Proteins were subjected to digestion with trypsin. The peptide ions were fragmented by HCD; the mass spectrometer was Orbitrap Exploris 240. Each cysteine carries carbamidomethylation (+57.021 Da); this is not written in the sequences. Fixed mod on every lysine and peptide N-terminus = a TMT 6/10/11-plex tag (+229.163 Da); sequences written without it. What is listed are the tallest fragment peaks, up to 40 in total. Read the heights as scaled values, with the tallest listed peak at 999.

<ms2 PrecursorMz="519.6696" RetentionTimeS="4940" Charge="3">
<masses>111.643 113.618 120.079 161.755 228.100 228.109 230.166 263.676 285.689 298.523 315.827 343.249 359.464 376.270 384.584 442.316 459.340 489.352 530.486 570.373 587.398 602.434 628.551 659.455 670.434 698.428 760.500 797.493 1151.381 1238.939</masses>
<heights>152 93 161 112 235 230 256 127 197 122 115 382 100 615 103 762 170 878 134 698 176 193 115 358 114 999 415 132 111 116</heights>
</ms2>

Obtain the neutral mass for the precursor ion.
That works out to 1555.987 Da: (m/z − 1.00728) × 3.

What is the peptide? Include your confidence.
1) IVQQVTGILK: very strong

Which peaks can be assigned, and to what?
whole tag	230.166
b1	343.249
y1	376.270
b2	442.316
y2	489.352
b3	570.373
y3	602.434
y4	659.455
a4	670.434
b4	698.428
y5	760.500
b5	797.493

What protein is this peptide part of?
Proton-coupled zinc antiporter SLC30A5 (Slc30a5, Q8R4H9), residues 702 to 711.

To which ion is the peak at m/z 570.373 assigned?
The ion at m/z 570.373 is b3, corresponding to the first 3 residues (IVQ), charge 1+.